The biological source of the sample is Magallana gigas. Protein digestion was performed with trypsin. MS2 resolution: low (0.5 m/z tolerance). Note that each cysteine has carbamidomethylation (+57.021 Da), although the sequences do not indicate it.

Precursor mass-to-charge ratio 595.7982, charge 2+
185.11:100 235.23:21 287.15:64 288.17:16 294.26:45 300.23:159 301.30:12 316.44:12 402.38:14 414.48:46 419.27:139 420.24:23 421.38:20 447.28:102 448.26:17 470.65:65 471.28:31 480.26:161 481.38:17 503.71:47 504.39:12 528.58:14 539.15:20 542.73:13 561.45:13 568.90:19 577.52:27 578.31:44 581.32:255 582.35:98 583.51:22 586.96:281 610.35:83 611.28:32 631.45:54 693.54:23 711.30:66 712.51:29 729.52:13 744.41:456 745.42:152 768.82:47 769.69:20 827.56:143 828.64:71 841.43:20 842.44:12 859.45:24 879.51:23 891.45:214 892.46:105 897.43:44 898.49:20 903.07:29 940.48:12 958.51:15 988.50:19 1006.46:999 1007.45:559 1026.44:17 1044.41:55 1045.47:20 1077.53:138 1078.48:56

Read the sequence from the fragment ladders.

The neutral mass is 1189.582 Da for the 2+ precursor at m/z 595.7982.

In the y series, reading runs from the C-terminus and begins at water plus a proton (19.018):
y2 294.26: +275.24 = possibly C(+57.02) + D, or F + K/Q, or K/Q + M(+15.99) (order not shown)
y3 480.26: +186.00 = W
y4 581.32: +101.06 = T
y5 744.41: +163.09 = Y
y6 891.45: +147.04 = F
y7 1006.46: +115.01 = D
y8 1077.53: +71.07 = A
Taking the last y ion from MH+ leaves 113.06 = L/I

Reading from the N-terminal end, the b series starts at a proton (1.007):
b2 185.11: +184.10 = possibly A + L/I, or P + S (order not shown)
b3 300.23: +115.12 = D
b4 447.28: +147.05 = F
b5 610.35: +163.07 = Y
b6 711.30: +100.95 = T
b7 897.43: +186.13 = W
b8 1044.41: +146.98 = F
From the last b ion to the whole peptide (MH+ - H2O): 128.17 = K/Q

The spectrum matches LADFYTWFK, whose calculated mass is 1189.581 Da. Telling L from I or K from Q takes more than these masses.

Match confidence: 0.99
What each peak is: 185.11: b2, 294.26: y2, 300.23: b3, 419.27: a4, 447.28: b4, 448.26: b4 13C, 480.26: y3, 481.38: y3 13C, 503.71: y7++, 581.32: y4, 582.35: y4 13C, 586.96: p-H2O++, 610.35: b5, 611.28: b5 13C, 711.30: b6, 744.41: y5, 745.42: y5 13C, 879.51: b7-H2O, 891.45: y6, 892.46: y6 13C, 897.43: b7, 898.49: b7 13C, 1006.46: y7, 1007.45: y7 13C, 1044.41: b8, 1045.47: b8 13C, 1077.53: y8, 1078.48: y8 13C